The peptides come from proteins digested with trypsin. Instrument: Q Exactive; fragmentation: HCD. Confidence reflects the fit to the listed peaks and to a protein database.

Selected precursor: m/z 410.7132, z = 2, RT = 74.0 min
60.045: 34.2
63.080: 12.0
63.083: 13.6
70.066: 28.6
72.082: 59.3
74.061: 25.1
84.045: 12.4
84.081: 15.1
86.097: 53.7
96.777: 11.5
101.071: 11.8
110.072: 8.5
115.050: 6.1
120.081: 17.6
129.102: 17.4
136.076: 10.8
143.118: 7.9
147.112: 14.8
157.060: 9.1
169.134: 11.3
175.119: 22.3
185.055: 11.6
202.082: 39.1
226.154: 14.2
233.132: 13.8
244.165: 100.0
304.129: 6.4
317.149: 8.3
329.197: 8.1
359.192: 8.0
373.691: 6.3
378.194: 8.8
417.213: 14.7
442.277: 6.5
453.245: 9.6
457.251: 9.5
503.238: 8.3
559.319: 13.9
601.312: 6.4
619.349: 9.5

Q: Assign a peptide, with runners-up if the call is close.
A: SNFIDPK - 0.90 / SNFLDPK - 0.05
The I/L forms fit the peaks equally well.

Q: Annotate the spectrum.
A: a1 60.045; immonium P 70.066; immonium K-NH3 84.081; immonium L/I 86.097; immonium F 120.081; y1-H2O 129.102; y1 147.112; b2-NH3 185.055; b2 202.082; y2-H2O 226.154; y2 244.165; y3 359.192; y5 619.349